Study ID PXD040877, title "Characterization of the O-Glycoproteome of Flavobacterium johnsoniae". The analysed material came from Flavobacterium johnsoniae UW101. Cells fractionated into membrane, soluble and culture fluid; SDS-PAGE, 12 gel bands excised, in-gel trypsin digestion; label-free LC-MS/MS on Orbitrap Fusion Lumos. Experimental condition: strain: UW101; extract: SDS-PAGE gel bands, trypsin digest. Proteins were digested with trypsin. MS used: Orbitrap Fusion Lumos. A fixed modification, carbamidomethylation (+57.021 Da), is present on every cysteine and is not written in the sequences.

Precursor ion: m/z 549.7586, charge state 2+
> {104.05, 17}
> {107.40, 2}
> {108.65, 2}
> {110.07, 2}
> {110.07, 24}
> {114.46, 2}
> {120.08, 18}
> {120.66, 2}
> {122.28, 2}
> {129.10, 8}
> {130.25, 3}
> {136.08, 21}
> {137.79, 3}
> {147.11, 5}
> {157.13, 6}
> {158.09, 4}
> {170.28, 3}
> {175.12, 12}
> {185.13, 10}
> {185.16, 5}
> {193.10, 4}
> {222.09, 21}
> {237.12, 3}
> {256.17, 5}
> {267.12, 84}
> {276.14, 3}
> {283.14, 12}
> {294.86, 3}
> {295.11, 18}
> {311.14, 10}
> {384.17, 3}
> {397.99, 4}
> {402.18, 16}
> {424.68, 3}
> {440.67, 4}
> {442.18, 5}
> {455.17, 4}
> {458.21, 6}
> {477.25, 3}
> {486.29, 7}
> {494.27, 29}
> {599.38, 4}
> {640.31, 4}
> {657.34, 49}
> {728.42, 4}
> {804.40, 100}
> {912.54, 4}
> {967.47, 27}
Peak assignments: y1 +R = 175.12, y4 +FAT = 494.27, y5 +Y = 657.34, y6 +F = 804.40, y7 +Y = 967.47, b2 +MY = 295.11, b3 +F = 442.18, y1-NH3 = 158.09, y4-NH3 = 477.25, y5-NH3 = 640.31, a2 = 267.12, internal-YF-CO = 283.14, internal-YF = 311.14, internal-FYF = 458.21, imm. M = 104.05, imm. F = 120.08, imm. Y = 136.08
Top hit: MYFYFATR
Chance of being right: 99%
Other candidates: none close
PTMs: none
Chemical formula: C54H71N11O12S
Precursor mass error: +2.0 ppm
Bond coverage: 5 of 7
Measured neutral mass: 1097.503 Da